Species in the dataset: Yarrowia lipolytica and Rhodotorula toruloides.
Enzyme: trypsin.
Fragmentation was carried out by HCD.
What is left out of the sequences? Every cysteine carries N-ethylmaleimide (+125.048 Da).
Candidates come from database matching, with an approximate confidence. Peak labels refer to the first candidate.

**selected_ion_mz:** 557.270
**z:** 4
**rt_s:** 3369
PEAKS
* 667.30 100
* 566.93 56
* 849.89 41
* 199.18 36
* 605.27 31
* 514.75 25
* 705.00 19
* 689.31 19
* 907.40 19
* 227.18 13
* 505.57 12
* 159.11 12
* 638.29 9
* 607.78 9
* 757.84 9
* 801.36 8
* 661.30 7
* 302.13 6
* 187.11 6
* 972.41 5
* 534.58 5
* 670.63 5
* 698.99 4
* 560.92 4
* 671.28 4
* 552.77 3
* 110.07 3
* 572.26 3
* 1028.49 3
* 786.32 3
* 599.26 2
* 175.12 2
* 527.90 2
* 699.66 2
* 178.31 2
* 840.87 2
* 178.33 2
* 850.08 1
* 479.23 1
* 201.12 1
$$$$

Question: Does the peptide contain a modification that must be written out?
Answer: None.

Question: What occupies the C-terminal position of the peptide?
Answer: R, arginine.

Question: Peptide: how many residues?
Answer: Length: 19 residues.

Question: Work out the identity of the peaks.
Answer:
110.07,imm(H)
159.11,internal SV-CO
175.12,y1
187.11,internal SV
199.18,a2
201.12,internal LS
227.18,b2
302.13,internal SVD
479.23,y7(2+)
505.57,y12(3+)
514.75,y8(2+)
534.58,y13(3+)
552.77,prec-H2O(4+)
566.93,y14(3+)
572.26,y9(2+)
605.27,y15(3+)
607.78,y10(2+)
638.29,y16(3+)
667.30,y17(3+)
689.31,y11(2+)
705.00,y18(3+)
757.84,y12(2+)
801.36,y13(2+)
840.87,y14-H2O(2+)
849.89,y14(2+)
907.40,y15(2+)
1028.49,y8

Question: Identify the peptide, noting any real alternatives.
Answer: LLSVDPSHYADAPTEACRR, probability 99%

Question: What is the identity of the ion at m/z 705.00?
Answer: Ion: y18(3+). m/z: 705.00. Corresponds to the last 18 residues (LSVDPSHYADAPTEACRR), charge 3+.

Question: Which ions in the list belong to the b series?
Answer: b2.

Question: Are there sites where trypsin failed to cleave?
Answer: The missed-cleavage count is 1, with no cut after R18.